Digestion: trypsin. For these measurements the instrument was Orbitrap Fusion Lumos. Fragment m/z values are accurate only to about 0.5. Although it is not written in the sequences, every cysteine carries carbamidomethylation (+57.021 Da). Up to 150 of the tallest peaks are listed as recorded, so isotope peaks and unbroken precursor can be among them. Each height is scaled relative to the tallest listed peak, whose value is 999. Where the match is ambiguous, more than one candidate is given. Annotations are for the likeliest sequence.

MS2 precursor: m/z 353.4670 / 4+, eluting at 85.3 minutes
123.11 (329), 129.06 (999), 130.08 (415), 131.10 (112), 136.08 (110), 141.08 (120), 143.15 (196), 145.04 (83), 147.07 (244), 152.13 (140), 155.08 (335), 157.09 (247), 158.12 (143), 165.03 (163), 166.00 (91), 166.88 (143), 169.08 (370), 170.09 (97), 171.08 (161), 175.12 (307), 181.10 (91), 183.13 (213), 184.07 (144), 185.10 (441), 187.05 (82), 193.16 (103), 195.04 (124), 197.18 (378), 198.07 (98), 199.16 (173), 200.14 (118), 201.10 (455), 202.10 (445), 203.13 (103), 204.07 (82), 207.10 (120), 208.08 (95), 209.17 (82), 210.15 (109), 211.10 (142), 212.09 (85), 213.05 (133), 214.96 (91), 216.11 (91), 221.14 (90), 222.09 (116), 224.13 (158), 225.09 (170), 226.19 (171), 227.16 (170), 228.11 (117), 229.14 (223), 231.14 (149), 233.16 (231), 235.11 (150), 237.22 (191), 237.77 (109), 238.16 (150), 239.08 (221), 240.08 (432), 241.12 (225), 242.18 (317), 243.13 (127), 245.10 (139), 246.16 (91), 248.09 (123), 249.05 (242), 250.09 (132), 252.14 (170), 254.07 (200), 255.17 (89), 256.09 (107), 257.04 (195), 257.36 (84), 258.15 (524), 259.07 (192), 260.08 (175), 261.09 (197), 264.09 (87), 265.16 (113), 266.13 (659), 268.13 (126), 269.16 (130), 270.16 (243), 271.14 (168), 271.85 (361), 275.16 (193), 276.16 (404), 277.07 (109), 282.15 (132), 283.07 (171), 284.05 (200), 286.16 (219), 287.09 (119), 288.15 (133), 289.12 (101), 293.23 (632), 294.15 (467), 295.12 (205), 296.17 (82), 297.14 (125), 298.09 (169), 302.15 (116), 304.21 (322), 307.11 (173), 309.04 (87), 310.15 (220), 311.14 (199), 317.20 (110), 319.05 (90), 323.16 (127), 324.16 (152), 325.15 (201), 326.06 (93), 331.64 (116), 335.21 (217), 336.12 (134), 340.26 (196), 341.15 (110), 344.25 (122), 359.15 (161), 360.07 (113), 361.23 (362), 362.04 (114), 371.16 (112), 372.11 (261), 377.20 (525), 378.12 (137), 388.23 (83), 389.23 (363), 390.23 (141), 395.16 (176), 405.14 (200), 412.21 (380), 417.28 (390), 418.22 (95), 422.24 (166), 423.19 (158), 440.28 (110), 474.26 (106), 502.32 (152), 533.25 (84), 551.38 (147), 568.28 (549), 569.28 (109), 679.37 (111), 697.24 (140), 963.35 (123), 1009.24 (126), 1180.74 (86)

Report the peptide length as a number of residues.
12 residues long.

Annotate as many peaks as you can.
147.07 = y1 | 275.16 = y2 | 412.21 = y3 | 568.28 = y5 | 697.24 = y6 | 304.21 = y8^3 | 242.18 = b2 | 389.23 = b3 | 502.32 = b4 | 129.06 = y1-H2O | 361.23 = a3 | 422.24 = b7^2 or b11^3 | 569.28 = y5 M+1

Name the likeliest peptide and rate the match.
IKFLLVEGVHQK (secure, 99%)

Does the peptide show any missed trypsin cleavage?
The missed-cleavage count is 1, with no cut after K2.

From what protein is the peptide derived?
D-3-phosphoglycerate dehydrogenase (serA, P0A9T2), residues 11 to 22.

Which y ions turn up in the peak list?
y1, y2, y3, y5, y6 and y8.